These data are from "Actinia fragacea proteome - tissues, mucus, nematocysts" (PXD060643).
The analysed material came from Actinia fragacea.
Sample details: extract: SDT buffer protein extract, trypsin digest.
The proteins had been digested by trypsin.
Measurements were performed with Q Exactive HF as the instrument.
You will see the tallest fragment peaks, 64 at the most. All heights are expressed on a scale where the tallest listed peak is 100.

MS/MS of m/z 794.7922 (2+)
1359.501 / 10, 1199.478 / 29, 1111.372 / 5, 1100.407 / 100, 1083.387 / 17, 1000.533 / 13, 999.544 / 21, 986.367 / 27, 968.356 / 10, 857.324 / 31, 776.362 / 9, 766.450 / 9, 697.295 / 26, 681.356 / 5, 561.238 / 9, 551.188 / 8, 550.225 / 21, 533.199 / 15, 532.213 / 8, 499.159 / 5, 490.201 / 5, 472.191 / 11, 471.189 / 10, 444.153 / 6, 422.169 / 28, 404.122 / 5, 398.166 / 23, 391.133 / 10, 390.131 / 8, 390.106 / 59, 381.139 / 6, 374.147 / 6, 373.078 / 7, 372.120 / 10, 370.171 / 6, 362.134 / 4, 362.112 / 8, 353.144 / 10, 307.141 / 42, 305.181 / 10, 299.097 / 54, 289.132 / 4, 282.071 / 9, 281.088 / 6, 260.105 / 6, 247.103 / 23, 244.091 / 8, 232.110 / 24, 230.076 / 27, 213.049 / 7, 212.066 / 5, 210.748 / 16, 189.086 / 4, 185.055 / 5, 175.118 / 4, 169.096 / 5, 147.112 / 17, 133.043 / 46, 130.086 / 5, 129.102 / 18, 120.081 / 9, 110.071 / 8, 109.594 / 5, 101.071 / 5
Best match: DNC(cam)VNEC(cam)FQDC(cam)K, probability 0.99
Chemical formula: C61H93N19O25S3; Bond coverage: 10 of 11; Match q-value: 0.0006; Source protein: Uncharacterized protein LOC116288607 (LOC116288607, A0A6P8HF99); Position in protein: 253-264; Order taken from the database: D1-N2
Interpreted peaks: 147.112 -> y1 | 307.141 -> y2 | 422.169 -> y3 | 550.225 -> y4 | 697.295 -> y5 | 857.324 -> y6 | 986.367 -> y7 | 1100.407 -> y8 | 1199.478 -> y9 | 1359.501 -> y10 | 230.076 -> b2 | 390.106 -> b3 | 129.102 -> y1-18 | 130.086 -> y1-17 | 289.132 -> y2-18 | 532.213 -> y4-18 | 533.199 -> y4-17 | 968.356 -> y7-18 | 1083.387 -> y8-17 | 212.066 -> b2-18 | 213.049 -> b2-17 | 373.078 -> b3-17 | 362.112 -> a3 | 232.110 -> int C(cam)V-28 | 244.091 -> int NE | 260.105 -> int C(cam)V | 374.147 -> int NC(cam)V | 404.122 -> int NEC(cam) | 551.188 -> int NEC(cam)F | 101.071 -> immonium Q | 120.081 -> immonium F | 133.043 -> immonium C(cam)